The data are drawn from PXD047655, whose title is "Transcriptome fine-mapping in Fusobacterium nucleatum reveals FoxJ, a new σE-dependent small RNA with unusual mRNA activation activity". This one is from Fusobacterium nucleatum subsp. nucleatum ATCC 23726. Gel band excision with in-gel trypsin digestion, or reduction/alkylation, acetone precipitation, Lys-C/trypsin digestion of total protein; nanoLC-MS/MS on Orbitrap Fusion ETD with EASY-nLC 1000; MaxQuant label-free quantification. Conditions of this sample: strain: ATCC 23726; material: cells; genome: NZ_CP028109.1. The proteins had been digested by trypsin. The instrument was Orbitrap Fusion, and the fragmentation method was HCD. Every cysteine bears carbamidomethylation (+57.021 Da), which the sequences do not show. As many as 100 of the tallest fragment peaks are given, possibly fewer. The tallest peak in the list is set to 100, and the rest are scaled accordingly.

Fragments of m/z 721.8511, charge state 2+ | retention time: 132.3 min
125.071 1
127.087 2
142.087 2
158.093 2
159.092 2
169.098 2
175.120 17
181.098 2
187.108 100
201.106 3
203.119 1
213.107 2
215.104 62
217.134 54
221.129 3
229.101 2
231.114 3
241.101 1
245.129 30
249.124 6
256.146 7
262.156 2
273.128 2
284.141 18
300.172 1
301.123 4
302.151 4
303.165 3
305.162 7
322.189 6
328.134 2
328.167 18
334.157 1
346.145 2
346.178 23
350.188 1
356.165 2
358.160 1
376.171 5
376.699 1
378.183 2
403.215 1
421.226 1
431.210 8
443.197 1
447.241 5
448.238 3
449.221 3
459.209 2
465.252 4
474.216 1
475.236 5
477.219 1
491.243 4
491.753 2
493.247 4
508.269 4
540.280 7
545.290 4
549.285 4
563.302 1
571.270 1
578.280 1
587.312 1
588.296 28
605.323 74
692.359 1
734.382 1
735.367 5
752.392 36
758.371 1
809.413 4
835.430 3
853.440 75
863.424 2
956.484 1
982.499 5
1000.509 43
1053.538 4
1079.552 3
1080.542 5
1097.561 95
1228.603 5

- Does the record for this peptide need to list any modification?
  Modifications to report: none.

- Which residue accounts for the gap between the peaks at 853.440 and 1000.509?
  The two peaks differ by 147.069; this matches phenylalanine (F), residue mass 147.068.

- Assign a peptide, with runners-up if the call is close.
  * DVMPFTFPWFR | 0.99

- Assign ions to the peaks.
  [(158.093, "y1-NH3"), (159.092, "Imm-W"), (175.120, "y1"), (187.108, "a2"), (201.106, "int. MP-CO"), (215.104, "b2"), (217.134, "int. PF-CO"), (221.129, "int. FT-CO"), (229.101, "int. MP"), (231.114, "int. FT-H2O"), (245.129, "int. PF"), (249.124, "int. FT"), (256.146, "int. PW-CO"), (284.141, "int. PW"), (305.162, "y2-NH3"), (322.189, "y2"), (328.134, "b3-H2O"), (328.167, "int. PFT-H2O"), (334.157, "int. WF"), (346.145, "b3"), (346.178, "int. PFT"), (376.171, "int. MPF"), (376.699, "y5++"), (431.210, "int. FPW"), (443.197, "b4"), (475.236, "int. VMPF"), (477.219, "int. MPFT"), (491.243, "y3-NH3"), (491.753, "y7-H2O++"), (493.247, "int. PFTF"), (508.269, "y3"), (540.280, "y8-H2O++"), (549.285, "y8++"), (578.280, "int. FPWF"), (587.312, "y4-H2O"), (588.296, "y4-NH3"), (605.323, "y4"), (735.367, "y5-NH3"), (752.392, "y5"), (835.430, "y6-H2O"), (853.440, "y6"), (982.499, "y7-H2O"), (1000.509, "y7"), (1079.552, "y8-H2O"), (1080.542, "y8-NH3"), (1097.561, "y8"), (1228.603, "y9")]

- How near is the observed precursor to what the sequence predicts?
  The theoretical m/z is 721.8499, which gives an error of +1.6 ppm.

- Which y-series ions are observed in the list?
  y1, y2, y3, y4, y5, y6, y7, y8 and y9.